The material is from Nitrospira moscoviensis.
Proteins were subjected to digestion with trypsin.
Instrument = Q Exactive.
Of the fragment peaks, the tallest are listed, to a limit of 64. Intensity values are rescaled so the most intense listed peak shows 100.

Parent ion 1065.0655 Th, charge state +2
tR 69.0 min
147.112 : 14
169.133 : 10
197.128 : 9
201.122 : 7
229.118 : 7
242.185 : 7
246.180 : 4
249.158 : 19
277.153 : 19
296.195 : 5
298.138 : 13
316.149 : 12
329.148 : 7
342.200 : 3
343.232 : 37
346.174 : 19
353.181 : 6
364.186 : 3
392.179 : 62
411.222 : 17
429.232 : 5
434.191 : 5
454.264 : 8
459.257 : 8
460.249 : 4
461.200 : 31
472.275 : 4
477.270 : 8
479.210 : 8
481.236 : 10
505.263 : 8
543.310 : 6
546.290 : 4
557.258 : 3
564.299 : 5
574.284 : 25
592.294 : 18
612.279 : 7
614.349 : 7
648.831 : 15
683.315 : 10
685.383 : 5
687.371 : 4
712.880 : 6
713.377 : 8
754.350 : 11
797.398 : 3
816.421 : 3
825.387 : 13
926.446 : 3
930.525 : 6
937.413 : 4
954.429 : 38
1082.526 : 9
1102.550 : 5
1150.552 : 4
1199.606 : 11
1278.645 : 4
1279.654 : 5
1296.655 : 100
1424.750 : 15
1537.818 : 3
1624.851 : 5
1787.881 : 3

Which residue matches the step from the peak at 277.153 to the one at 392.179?
The two peaks differ by 115.026; this matches aspartate (D), residue mass 115.027.

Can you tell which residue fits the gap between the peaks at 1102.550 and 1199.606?
A difference of 97.056 is observed; it matches proline (P), residue mass 97.053.

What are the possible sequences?
YLDLSIKPPSAQMAAAEPVK
P(correct): 0.99

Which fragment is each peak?
1296.655 is y13, 392.179 is b3, 343.232 is y3, 574.284 is b5-H2O, 277.153 is b2, 249.158 is a2, 592.294 is b5, 648.831 is y13 2+, 1424.750 is y14, 147.112 is y1, 298.138 is internal-AEP, 316.149 is internal-DLS, 1199.606 is y12, 169.133 is internal-PV-CO, 481.236 is internal-PPSAQ, 197.128 is internal-PV, 477.270 is a4, 454.264 is y4-H2O, 505.263 is b4, 713.377 is y14 2+ M+1, 229.118 is internal-LD, 242.185 is internal-IK, 201.122 is internal-LS, 612.279 is internal-PPSAQM, 614.349 is y6, 543.310 is y5, 712.880 is y14 2+, 353.181 is internal-PPSA, 930.525 is b8, 1279.654 is y13-H2O M+1, 564.299 is a5, 429.232 is internal-LDLS, 1102.550 is y11, 685.383 is y7, 1624.851 is y16, 1278.645 is y13-H2O, 472.275 is y4, 246.180 is y2, 687.371 is b6-H2O, 342.200 is internal-LDL, 364.186 is a3, 816.421 is y8

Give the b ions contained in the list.
b2, b3, b4, b5 and b8.

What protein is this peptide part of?
Lipoprotein (NITMOv2_0584, A0A0K2G7W4), residues 29 to 48.